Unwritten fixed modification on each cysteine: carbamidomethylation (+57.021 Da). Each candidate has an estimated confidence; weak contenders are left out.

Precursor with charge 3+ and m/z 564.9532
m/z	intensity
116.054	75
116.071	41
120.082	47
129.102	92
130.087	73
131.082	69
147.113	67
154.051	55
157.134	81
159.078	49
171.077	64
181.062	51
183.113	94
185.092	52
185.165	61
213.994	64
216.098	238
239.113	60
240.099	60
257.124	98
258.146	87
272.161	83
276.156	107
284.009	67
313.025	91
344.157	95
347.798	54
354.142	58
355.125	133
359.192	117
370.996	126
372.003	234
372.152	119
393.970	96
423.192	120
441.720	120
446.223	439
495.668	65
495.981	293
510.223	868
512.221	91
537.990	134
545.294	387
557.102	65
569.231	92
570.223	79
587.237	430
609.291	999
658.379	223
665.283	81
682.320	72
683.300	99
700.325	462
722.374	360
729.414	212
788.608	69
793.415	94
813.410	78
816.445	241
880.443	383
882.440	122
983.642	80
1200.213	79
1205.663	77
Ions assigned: 147.11 is y1, 276.16 is y2, 423.19 is y3, 510.22 is y4, 609.29 is y5, 722.37 is y6, 793.42 is y7, 880.44 is y8, 216.10 is b2, 344.16 is b3, 587.24 is b5, 700.33 is b6, 813.41 is b7, 129.10 is y1-H2O, 130.09 is y1-NH3, 258.15 is y2-H2O, 359.19 is y3-CH4SO, 446.22 is y4-CH4SO, 658.38 is y6-CH4SO, 729.41 is y7-CH4SO, 816.45 is y8-CH4SO, 545.29 is y10-NH3++, 569.23 is b5-H2O, 682.32 is b6-H2O, 683.30 is b6-NH3, 882.44 is b8-H2O, 131.08 is int SA-CO, 159.08 is int SA, 257.12 is int QQ, 272.16 is int LSA, 372.15 is int QQD
Candidate sequences:
  SQQQDLLSALVSM[+15.9949]EK, probability 99%
Theoretical neutral mass: 1691.8400 Da
Explained intensity: 71%
Precursor neutral mass: 1691.838 Da
Order taken from the database: S1-Q2, Q4-D5

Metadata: Sample from Homo sapiens. The method of fragmentation was HCD.